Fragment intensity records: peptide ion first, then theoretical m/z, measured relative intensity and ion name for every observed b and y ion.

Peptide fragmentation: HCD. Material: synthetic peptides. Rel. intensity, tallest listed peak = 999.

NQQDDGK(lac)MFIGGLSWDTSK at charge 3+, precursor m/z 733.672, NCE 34
147.113	240	y(1)
234.145	67	y(2)
243.109	126	b(2)
335.193	195	y(3)
371.167	46	b(3)
429.683	73	b(7)^2
450.219	156	y(4)
486.194	50	b(4)
601.221	68	b(5)
636.299	121	y(5)
658.243	55	b(6)
723.331	339	y(6)
836.415	70	y(7)
858.359	291	b(7)
893.436	225	y(8)
950.458	999	y(9)
989.399	181	b(8)
1063.542	224	y(10)
1136.468	56	b(9)
1210.610	68	y(11)

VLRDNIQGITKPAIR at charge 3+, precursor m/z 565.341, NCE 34
175.119	969	y(1)
213.160	61	b(2)
228.650	65	y(4)^2
288.203	61	y(2)
359.240	42	y(3)
369.261	42	b(3)
448.751	46	b(8)^2
456.293	999	y(4)
584.388	205	y(5)
598.331	377	b(5)
685.436	676	y(6)
711.415	293	b(6)
798.520	52	y(7)
839.473	89	b(7)
855.541	526	y(8)
896.495	572	b(8)
983.600	73	y(9)
1009.579	111	b(9)
1110.627	68	b(10)

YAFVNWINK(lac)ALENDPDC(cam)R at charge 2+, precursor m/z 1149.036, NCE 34
175.119	999	y(1)
235.108	854	b(2)
382.176	503	b(3)
781.367	189	b(6)
1008.494	191	b(8)

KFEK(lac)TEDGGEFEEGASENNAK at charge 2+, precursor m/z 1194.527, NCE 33
147.113	119	y(1)
218.150	160	y(2)
276.171	73	b(2)
332.193	179	y(3)
405.213	86	b(3)
446.236	269	y(4)
575.278	138	y(5)
605.329	225	b(4)
662.310	252	y(6)
706.377	66	b(5)
790.369	265	y(8)
835.420	148	b(6)
919.412	154	y(9)
950.447	179	b(7)
1048.454	65	y(10)
1064.490	85	b(9)
1195.523	999	y(11)
1324.565	80	y(12)
1381.587	69	y(13)
1438.608	145	y(14)
1469.643	92	b(12)
1553.635	114	y(15)

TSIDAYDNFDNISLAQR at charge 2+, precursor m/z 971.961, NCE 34
175.119	562	y(1)
189.087	428	b(2)
302.171	108	b(3)
303.178	304	y(2)
374.215	519	y(3)
417.198	260	b(4)
487.299	395	y(4)
488.235	91	b(5)
532.280	47	y(9)^2
574.331	999	y(5)
589.302	65	y(10)^2
687.415	225	y(6)
801.458	924	y(7)
916.485	671	y(8)
1063.553	569	y(9)
1177.596	771	y(10)
1292.623	900	y(11)
1455.686	805	y(12)
1526.723	280	y(13)
1641.750	290	y(14)

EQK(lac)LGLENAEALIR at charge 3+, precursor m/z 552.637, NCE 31
175.119	639	y(1)
236.666	10	y(4)^2
258.108	28	b(2)
288.203	204	y(2)
314.669	13	b(5)^2
336.706	12	y(6)^2
393.727	12	y(7)^2
401.287	261	y(3)
458.225	298	b(3)
472.324	999	y(4)
492.753	41	b(8)^2
571.309	80	b(4)
601.367	648	y(5)
628.330	245	b(5)
672.404	369	y(6)
741.414	149	b(6)
786.447	366	y(7)
870.457	76	b(7)
915.489	112	y(8)
984.500	33	b(8)
1055.537	14	b(9)
1085.595	11	y(10)
1184.579	5	b(10)
1255.616	6	b(11)

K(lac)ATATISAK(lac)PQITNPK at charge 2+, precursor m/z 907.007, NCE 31
147.113	84	y(1)
244.166	643	y(2)
272.160	481	b(2)
358.208	127	y(3)
373.208	671	b(3)
444.245	126	b(4)
459.256	233	y(4)
499.287	46	y(8)^2
545.293	130	b(5)
572.340	65	y(5)
658.377	65	b(6)
685.388	22	y(12)^2
700.399	40	y(6)
728.406	8	b(13)^2
745.409	4	b(7)
785.428	4	b(14)^2
797.452	999	y(7)
816.446	24	b(8)
997.568	247	y(8)
1016.562	33	b(9)
1068.605	197	y(9)
1155.637	761	y(10)
1268.721	274	y(11)
1369.769	270	y(12)
1440.806	102	y(13)
1541.853	85	y(14)
1612.891	44	y(15)

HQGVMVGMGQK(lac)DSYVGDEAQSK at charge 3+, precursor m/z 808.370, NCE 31
147.113	111	y(1)
162.077	1	b(3)^2
211.611	1	b(4)^2
234.145	288	y(2)
266.125	262	b(2)
277.131	1	b(5)^2
323.146	65	b(3)
326.665	17	b(6)^2
355.176	59	b(7)^2
362.203	170	y(3)
367.669	1	y(7)^2
417.204	23	y(8)^2
420.696	18	b(8)^2
422.215	223	b(4)
433.241	215	y(4)
449.207	27	b(9)^2
498.735	5	y(9)^2
513.236	18	b(10)^2
542.251	13	y(10)^2
553.255	291	b(5)
562.283	244	y(5)
613.294	164	b(11)^2
652.324	437	b(6)
670.808	13	b(12)^2
677.310	155	y(6)
699.823	26	y(12)^2
709.345	304	b(7)
714.324	30	b(13)^2
734.332	999	y(7)
763.852	2	y(13)^2
792.363	8	y(14)^2
795.856	12	b(14)^2
833.400	531	y(8)
840.385	273	b(8)
845.390	13	b(15)^2
857.883	8	y(15)^2
886.394	6	y(16)^2
897.407	91	b(9)
931.414	3	b(17)^2
935.928	1	y(17)^2
996.463	168	y(9)
1025.466	235	b(10)
1083.495	254	y(10)
1095.483	7	b(20)^2
1143.522	6	y(21)^2
1198.522	276	y(11)
1225.582	33	b(11)
1340.609	30	b(12)
1398.638	74	y(12)
1427.641	34	b(13)
1526.697	3	y(13)
1583.718	17	y(14)
1590.704	9	b(14)
1689.772	5	b(15)
1746.794	1	b(16)
1771.780	6	y(16)

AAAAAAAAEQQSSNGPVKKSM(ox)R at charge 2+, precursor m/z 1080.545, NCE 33
143.081	154	b(2)
175.119	983	y(1)
214.119	202	b(3)
285.156	473	b(4)
356.193	857	b(5)
427.230	884	b(6)
498.267	980	b(7)
569.304	999	b(8)

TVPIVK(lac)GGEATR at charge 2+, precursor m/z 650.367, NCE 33
175.119	82	y(1)
201.123	114	b(2)
298.176	39	b(3)
347.204	58	y(3)
395.706	40	y(7)^2
411.260	28	b(4)
445.241	112	y(8)^2
476.246	19	y(4)
501.783	18	y(9)^2
510.329	91	b(5)
533.268	51	y(5)
550.309	755	y(10)^2
590.289	611	y(6)
790.405	633	y(7)
889.474	999	y(8)
1002.558	194	y(9)
1099.611	663	y(10)